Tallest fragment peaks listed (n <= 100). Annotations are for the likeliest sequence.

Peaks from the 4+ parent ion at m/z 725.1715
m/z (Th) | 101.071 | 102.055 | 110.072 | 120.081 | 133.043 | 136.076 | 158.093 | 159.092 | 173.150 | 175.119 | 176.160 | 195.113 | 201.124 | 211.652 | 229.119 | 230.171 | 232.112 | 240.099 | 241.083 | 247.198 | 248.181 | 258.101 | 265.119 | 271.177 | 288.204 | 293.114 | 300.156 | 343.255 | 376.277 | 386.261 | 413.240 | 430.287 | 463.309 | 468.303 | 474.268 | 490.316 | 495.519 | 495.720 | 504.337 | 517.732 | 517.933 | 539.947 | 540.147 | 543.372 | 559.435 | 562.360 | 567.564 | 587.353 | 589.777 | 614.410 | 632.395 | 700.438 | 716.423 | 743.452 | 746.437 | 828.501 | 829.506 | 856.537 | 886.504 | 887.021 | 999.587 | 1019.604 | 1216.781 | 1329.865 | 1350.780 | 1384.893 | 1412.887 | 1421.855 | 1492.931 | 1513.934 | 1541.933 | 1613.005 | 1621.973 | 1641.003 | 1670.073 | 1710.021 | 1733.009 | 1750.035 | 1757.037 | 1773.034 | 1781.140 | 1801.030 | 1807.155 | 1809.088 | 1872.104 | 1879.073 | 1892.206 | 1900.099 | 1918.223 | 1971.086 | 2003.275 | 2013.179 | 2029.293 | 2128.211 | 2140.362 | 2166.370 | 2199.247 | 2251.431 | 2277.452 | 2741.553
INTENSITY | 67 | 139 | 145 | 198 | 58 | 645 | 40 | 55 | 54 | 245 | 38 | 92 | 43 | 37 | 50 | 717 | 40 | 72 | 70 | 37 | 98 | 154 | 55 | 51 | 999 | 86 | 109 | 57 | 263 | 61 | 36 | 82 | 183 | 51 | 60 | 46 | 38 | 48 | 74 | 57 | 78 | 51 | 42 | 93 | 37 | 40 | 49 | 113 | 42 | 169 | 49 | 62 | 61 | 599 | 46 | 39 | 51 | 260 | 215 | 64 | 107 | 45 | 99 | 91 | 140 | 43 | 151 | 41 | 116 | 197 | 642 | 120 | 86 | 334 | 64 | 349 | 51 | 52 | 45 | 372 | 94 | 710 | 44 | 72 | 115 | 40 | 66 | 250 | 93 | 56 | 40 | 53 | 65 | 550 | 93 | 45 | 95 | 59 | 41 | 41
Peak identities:
230.171	tag ion
136.076	immonium Y
743.452	b5
376.277	y1
856.537	b6
614.410	b4
102.055	immonium E
1492.931	y8
1216.781	y6
543.372	b3
1329.865	y7
1621.973	y9
430.287	b2
504.337	y2
101.071	immonium Q
343.255	b1
1750.035	y10
1733.009	y10-NH3
632.395	y3
746.437	y4
1019.604	b7
1879.073	y11
Peptide: (tmt)-LSLAEIYEQEYIK(tmt)LNQQK(tmt) (confidence 0.99)
Mods: a TMT 6/10/11-plex tag on the N-terminus, a TMT 6/10/11-plex tag on K13 and a TMT 6/10/11-plex tag on K18; Formula: C124[13C]12H220N27[15N]3O38; Monoisotopic mass: 2896.6518 Da; Intensity explained: 29%; Cleavages seen: 16 of 17; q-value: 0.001; Protein match: U3 small nucleolar ribonucleoprotein protein MPP10 (MPHOSPH10, O00566); Organism: Homo sapiens; Residues whose order the peaks leave open: K13-L14

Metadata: The biological material was derived from Homo sapiens. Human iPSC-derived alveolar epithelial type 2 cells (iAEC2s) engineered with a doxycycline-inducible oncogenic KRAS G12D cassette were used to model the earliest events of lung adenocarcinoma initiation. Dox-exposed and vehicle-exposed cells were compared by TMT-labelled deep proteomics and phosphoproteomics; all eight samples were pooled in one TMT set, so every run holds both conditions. Recorded for this sample: strain: iPSC line with NKX2-1 GFP and SFTPC tdTomato reporters; material: iPSC-derived alveolar epithelial type 2 cells; genotype: doxycycline-inducible KRAS G12D in AAVS1; extract: whole proteome; tmt mix: doxycycline vs vehicle. The digestion used trypsin. Measurements were performed with Q Exactive HF-X as the instrument. Fragments with a clear isotope pattern were recalculated as singly charged ions.